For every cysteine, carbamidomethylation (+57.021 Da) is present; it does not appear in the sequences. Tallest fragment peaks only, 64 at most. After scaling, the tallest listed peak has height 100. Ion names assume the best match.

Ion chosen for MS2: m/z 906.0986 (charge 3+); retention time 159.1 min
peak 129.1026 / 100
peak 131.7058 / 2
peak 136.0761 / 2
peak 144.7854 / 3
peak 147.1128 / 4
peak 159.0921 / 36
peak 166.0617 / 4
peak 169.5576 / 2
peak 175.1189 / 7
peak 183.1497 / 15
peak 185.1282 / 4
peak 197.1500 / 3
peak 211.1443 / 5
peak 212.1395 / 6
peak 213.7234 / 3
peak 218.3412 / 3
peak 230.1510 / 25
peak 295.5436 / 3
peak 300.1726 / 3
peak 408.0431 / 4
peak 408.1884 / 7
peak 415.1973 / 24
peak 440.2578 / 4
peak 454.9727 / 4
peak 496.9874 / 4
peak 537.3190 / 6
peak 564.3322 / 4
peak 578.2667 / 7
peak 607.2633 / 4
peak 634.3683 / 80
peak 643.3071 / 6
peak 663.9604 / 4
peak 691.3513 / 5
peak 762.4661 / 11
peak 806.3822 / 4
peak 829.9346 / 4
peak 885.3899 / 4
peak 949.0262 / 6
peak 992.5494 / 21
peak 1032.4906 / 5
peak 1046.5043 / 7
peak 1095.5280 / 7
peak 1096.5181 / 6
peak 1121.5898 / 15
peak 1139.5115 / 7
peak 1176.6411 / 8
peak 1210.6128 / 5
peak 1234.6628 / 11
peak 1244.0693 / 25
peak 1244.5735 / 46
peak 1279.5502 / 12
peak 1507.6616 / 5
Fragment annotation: y(1) (175.1189) | y(4) (440.2578) | y(5) (537.3190) | y(6) (634.3683) | y(7) (762.4661) | y(9) (992.5494) | y(10) (1121.5898) | y(11) (1234.6628) | int DLW (415.1973) | immonium Y (136.0761) | immonium W (159.0921)
Peptide: NN[Deamidated]QVCCKDLWYLETEKPPPPAR [50%] or N[Deamidated]NQVCCKDLWYLETEKPPPPAR [20%] or NNQ[Deamidated]VCCKDLWYLETEKPPPPAR [15%]
From protein: Host cell factor 1 (HCFC1, P51610); Observed mass: 2715.274 Da

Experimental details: Sampled organism(s): Homo sapiens. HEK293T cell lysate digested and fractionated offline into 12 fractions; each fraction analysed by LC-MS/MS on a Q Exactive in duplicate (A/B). Experimental condition: strain: HEK293T; material: cells; method: Q Exactive, data-dependent MS/MS. MS2 fragmentation method: HCD.